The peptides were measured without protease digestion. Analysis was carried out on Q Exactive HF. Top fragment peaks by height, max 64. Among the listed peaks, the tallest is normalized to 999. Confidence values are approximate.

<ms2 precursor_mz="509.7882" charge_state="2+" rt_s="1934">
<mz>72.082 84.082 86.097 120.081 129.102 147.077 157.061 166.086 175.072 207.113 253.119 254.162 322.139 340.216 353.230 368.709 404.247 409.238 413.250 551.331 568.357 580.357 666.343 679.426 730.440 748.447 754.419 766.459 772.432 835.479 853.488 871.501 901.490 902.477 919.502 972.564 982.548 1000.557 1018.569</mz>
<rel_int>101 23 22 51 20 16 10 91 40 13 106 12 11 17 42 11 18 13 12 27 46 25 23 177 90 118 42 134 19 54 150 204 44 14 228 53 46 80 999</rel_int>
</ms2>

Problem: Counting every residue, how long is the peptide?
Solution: 9 residues in total.

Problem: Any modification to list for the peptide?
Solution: None.

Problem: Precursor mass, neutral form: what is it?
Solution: Using (m/z − 1.00728) × 2, the mass is 1017.562 Da.

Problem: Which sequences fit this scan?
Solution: VPRPTKSSF - confident, 99%

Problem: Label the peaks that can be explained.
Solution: 166.09 [y1] | 253.12 [y2] | 666.34 [y6] | 919.50 [y8] | 353.23 [b3] | 551.33 [b5] | 679.43 [b6] | 340.22 [b6^2] | 766.46 [b7] | 853.49 [b8] | 322.14 [y3-18] | 901.49 [y8-18] | 902.48 [y8-17] | 748.45 [b7-18] | 835.48 [b8-18] | 1018.57 [precursor] | 147.08 [int SS-28] | 157.06 [int SS-18] | 175.07 [int SS] | 254.16 [int PR] | 580.36 [int PRPTK] | 72.08 [imm(V)] | 84.08 [imm(K-17)] | 120.08 [imm(F)]

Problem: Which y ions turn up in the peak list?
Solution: y1, y2, y6 and y8.

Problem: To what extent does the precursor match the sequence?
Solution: A theoretical m/z of 509.7876 puts the error at +1.1 ppm.

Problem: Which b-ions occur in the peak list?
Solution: b3, b5, b6, b7 and b8.

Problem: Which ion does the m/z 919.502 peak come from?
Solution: The ion at m/z 919.502 is y8, corresponding to the last 8 residues (PRPTKSSF), charge 1+.